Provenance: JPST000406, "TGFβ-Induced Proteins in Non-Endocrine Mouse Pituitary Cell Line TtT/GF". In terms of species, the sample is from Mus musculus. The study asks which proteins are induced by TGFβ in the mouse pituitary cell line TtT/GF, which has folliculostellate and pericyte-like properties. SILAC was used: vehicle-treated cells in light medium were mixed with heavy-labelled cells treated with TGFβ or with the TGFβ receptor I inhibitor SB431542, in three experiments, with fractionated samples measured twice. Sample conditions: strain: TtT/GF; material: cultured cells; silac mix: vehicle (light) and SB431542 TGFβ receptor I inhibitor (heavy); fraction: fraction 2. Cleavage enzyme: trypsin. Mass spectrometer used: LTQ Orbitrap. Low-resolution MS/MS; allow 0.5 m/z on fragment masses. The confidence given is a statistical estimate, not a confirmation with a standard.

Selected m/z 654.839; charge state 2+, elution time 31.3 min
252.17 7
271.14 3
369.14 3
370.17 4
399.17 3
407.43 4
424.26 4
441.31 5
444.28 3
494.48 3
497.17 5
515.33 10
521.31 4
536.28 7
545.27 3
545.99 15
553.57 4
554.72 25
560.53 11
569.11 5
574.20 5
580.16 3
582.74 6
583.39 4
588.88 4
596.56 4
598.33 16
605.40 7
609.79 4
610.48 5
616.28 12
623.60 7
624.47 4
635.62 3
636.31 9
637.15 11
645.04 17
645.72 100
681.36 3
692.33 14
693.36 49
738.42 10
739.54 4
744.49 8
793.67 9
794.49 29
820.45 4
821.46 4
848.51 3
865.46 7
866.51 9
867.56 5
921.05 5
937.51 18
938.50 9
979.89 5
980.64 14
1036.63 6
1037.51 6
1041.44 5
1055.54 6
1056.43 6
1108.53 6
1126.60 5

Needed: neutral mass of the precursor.
1307.663 Da, calculated as (m/z − 1.00728) × 2.

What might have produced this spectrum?
VTQDATPGSALDK(+6) (99%)

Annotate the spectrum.
precursor-H2O^2 at 645.72, y7 at 693.36, y8 at 794.49, y11^2 at 554.72, b6-H2O at 598.33, y11-H2O^2 at 545.99, y10 at 980.64, b6 at 616.28, b5 at 515.33, y9 at 865.46, y12^2 at 605.40, y11 at 1108.53, b5-H2O at 497.17, b11 at 1041.44, y5-H2O at 521.31, b4 at 444.28, y9-NH3 at 848.51

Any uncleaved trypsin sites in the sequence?
There are none.

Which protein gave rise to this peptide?
Hydroxymethylglutaryl-CoA synthase, cytoplasmic (Hmgcs1, Q8JZK9), residues 388 to 400.